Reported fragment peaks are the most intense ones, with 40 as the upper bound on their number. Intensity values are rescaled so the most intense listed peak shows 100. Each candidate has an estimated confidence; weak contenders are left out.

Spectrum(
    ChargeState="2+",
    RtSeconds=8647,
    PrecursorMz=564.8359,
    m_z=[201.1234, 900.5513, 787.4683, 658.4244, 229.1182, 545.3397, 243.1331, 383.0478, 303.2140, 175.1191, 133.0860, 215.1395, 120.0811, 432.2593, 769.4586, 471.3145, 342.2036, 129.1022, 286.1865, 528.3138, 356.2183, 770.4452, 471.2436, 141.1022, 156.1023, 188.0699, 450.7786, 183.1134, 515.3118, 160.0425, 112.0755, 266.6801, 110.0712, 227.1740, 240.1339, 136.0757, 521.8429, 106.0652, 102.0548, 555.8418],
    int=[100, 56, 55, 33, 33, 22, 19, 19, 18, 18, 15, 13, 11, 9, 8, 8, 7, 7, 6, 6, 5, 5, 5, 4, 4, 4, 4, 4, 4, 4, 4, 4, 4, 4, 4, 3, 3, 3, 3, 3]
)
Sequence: DILELLEKR (0.99)
Chemical formula: C50H89N13O16
Intensity explained: 79%
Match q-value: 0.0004
From protein: Origin recognition complex subunit 4 (ORC4, O43929)
Position in protein: 197-205
Taxon: Homo sapiens
Observed mass: 1127.657 Da
What each peak is:
a2+ 201.1234
y7+ 900.5513
y6+ 787.4683
y5+ 658.4244
b2+ 229.1182
y4+ 545.3397
int(LE) 243.1331
y2+ 303.2140
y1+ 175.1191
int(LE-CO) 215.1395
y3+ 432.2593
y6-H2O+ 769.4586
b3+ 342.2036
y2-NH3+ 286.1865
y4-NH3+ 528.3138
int(ILE) 356.2183
y6-NH3+ 770.4452
b4+ 471.2436
y7++ 450.7786
int(IL) 227.1740
immonium E 102.0548

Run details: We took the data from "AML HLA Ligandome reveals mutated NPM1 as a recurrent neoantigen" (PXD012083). Organism(s): Homo sapiens. The sample: material: peripheral blood mononuclear cells; clinical group: acute myeloid leukemia; extract: HLA-bound peptides (immunoprecipitation). The peptides under study were measured in the absence of a protease digestion step. The spectra were recorded with HCD fragmentation.